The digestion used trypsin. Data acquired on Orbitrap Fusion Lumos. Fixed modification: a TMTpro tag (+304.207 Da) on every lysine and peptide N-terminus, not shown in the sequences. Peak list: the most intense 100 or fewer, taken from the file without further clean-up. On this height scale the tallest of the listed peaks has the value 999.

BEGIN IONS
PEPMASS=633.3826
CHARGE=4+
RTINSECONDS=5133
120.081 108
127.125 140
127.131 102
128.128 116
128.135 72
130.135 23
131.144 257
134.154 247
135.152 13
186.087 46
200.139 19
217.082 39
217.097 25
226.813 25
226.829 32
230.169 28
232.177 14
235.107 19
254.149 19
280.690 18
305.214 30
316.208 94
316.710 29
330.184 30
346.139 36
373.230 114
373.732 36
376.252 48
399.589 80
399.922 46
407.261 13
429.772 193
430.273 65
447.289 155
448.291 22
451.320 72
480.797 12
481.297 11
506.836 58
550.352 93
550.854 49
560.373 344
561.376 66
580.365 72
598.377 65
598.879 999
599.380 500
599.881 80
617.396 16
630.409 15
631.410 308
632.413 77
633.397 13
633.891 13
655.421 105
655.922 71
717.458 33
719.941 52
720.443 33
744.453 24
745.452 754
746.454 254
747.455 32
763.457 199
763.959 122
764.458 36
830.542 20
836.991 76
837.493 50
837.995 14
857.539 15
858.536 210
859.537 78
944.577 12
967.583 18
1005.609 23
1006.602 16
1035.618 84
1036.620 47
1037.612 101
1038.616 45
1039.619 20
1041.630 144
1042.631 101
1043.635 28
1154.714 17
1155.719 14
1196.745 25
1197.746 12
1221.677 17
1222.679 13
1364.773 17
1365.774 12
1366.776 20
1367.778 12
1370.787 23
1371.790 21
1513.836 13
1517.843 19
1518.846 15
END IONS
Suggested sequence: AALANLFSELPSKEK, low, 60%; AALANIFSELPSKEK, very low, 35%
Ions assigned for the first candidate: 120.081 immonium F, 127.125 reporter, 127.131 reporter, 128.128 reporter, 128.135 reporter, 130.135 reporter, 131.144 reporter, 134.154 reporter, 135.152 reporter, 186.087 internal AN, 217.082 internal SE, 217.097 internal FS-H2O, 235.107 internal FS, 305.214 intact tag, 376.252 b1+, 399.589 y5+++, 399.922 y5+++ iso1, 447.289 b2+, 448.291 b2+ iso1, 451.320 y1+, 506.836 y3++, 550.352 y4++, 550.854 y4++ iso1, 560.373 b3+, 561.376 b3+ iso1, 580.365 y2+, 598.879 y5++, 599.380 internal PSK-H2O, 617.396 internal PSK, 631.410 b4+, 632.413 b4+ iso1, 655.421 y6++, 655.922 y6++ iso1, 717.458 a5+, 719.941 y7++, 720.443 y7++ iso1, 745.452 b5+, 746.454 b5+ iso1, 747.455 b5+ iso2, 763.457 y8++, 763.959 y8++ iso1, 764.458 y8++ iso2, 830.542 a6+, 836.991 y9++, 837.493 y9++ iso1, 837.995 y9++ iso2, 858.536 b6+, 859.537 b6+ iso1, 1005.609 b7+, 1196.745 y5+, 1197.746 y5+ iso1, 1221.677 b9+, 1222.679 b9+ iso1